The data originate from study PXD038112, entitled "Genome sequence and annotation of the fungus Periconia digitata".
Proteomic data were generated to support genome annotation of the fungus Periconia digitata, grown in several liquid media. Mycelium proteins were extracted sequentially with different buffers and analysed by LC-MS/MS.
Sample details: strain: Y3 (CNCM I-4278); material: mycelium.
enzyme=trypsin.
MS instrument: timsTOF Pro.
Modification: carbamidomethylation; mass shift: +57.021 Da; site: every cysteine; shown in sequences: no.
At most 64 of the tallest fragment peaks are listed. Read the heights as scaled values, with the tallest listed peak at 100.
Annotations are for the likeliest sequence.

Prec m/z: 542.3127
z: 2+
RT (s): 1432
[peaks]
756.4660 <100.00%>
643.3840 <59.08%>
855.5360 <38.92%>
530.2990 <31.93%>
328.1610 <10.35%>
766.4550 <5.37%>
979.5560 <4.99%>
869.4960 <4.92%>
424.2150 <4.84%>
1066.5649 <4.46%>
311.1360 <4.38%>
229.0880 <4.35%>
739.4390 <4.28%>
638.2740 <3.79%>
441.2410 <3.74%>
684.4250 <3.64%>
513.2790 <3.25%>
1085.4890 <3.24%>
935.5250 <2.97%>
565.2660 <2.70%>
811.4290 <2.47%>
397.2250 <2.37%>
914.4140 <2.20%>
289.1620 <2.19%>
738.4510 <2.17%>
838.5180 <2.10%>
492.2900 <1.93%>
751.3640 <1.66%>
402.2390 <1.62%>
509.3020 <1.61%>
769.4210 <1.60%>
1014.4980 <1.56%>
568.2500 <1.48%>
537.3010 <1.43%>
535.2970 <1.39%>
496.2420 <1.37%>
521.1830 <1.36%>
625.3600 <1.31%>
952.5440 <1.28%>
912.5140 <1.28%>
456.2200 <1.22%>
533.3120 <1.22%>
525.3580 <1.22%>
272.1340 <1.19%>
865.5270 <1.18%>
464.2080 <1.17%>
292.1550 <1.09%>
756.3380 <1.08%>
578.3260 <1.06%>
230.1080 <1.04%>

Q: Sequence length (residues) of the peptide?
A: Residue count: 9.

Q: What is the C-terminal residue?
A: The residue is arginine (R).

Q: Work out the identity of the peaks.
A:
229.0880	b2
272.1340	y2-NH3
289.1620	y2
311.1360	b3-NH3
328.1610	b3
402.2390	y3
424.2150	b4-NH3
441.2410	b4
513.2790	y4-NH3
530.2990	y4
533.3120	precursor-H2O^2
537.3010	b5-NH3
643.3840	y5
739.4390	y6-NH3
756.4660	y6
838.5180	y7-NH3
855.5360	y7
952.5440	y8-NH3

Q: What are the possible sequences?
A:
1. NNVLIQLNR (99%)

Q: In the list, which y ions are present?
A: y2, y3, y4, y5, y6 and y7.